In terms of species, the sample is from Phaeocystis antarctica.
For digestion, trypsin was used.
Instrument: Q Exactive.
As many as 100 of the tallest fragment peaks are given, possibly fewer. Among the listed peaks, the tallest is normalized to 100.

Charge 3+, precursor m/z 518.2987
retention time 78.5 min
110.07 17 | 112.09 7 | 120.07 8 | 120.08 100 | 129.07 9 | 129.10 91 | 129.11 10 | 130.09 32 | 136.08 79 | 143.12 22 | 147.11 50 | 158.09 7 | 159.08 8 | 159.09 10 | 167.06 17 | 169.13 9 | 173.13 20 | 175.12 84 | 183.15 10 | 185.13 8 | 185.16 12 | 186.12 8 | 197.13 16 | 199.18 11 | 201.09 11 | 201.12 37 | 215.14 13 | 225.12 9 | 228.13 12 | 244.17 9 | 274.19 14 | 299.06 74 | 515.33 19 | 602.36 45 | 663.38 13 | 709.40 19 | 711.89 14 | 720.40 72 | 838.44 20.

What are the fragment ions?
175.12,y1+
515.33,y4+
602.36,y5+
663.38,y11++
720.40,y12++
228.13,b2+
709.40,b6+
838.44,b7+
158.09,y1-NH3+
711.89,y12-NH3++
112.09,immonium R-NH3

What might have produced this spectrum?
INIRPDEISNIIR (99%)